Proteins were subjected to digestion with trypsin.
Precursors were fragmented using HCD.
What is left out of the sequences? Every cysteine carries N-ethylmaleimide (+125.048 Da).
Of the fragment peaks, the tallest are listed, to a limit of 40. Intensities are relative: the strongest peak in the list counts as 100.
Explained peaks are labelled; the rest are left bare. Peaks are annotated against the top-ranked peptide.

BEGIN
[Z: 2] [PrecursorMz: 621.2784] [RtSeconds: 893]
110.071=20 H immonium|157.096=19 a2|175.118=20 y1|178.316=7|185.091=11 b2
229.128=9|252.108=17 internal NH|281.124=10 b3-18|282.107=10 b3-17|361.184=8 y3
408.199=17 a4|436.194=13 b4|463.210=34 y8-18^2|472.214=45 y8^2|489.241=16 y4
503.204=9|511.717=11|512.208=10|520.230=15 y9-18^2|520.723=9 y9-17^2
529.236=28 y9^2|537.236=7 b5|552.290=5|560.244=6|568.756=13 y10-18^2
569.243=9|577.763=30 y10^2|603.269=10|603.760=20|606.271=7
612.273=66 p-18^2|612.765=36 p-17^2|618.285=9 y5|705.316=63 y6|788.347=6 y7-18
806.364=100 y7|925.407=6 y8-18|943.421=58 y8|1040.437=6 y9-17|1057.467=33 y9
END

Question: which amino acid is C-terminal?
That is arginine (R).

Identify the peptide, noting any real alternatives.
1. SPNHTSEQGER (confidence 0.99)

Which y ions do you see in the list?
y1, y3, y4, y5, y6, y7, y8, y9 and y10.

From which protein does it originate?
RHTO0S01e04676g1_1 (RHTO0S_01e04676g, A0A061ADN6, Rhodotorula toruloides), residues 13 to 23.

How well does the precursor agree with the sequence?
The m/z calculates to 621.2789, so the error is -0.8 ppm.